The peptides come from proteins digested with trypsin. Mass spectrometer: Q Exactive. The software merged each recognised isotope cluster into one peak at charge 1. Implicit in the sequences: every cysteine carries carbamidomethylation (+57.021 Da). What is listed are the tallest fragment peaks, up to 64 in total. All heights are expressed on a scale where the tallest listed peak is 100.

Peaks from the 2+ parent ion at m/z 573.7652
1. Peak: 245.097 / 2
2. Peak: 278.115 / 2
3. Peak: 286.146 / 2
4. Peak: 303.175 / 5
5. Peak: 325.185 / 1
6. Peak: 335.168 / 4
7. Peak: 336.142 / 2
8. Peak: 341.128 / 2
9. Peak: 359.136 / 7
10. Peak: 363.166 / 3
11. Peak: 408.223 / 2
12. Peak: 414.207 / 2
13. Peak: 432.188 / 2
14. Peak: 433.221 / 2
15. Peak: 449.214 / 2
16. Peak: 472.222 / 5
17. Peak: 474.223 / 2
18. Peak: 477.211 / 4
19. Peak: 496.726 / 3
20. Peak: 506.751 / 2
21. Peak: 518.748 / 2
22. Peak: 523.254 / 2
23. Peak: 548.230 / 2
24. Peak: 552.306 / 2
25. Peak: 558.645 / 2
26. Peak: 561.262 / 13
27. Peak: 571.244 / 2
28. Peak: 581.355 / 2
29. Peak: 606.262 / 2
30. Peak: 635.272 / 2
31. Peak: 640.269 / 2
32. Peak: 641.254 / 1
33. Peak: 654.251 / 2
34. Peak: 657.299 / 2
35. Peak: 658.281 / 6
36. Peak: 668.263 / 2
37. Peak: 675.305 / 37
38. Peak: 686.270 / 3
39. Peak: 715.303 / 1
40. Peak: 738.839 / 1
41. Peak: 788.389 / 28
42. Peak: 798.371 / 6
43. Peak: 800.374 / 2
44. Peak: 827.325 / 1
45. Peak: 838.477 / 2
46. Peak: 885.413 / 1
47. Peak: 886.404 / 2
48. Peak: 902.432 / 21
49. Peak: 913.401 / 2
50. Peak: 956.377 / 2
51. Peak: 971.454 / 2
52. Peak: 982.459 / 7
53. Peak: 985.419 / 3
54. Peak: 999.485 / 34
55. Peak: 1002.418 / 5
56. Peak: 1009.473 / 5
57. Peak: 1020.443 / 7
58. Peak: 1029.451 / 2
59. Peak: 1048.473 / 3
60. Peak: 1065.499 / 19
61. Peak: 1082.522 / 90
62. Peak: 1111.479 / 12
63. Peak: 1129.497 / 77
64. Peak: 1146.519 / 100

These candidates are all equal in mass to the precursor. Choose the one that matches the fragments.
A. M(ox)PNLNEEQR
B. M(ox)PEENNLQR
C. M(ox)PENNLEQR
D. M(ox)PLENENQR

A: M(ox)PNLNEEQR. Matched b and y ions: 10 for A, 4 for B, 5 for C and 4 for D.

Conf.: very high, 99%
Fragment annotation:
m/z 303.175: y(2)
m/z 561.262: y(4)
m/z 675.305: y(5)
m/z 788.389: y(6)
m/z 902.432: y(7)
m/z 999.485: y(8)
m/z 245.097: b(2)
m/z 359.136: b(3)
m/z 472.222: b(4)
m/z 715.303: b(6)
m/z 414.207: y(3)-H2O
m/z 657.299: y(5)-H2O
m/z 658.281: y(5)-NH3
m/z 885.413: y(7)-NH3
m/z 982.459: y(8)-NH3
m/z 341.128: b(3)-H2O
m/z 408.223: b(4)-CH4SO
m/z 827.325: b(7)-NH3
m/z 1146.519: parent
m/z 325.185: PNL internal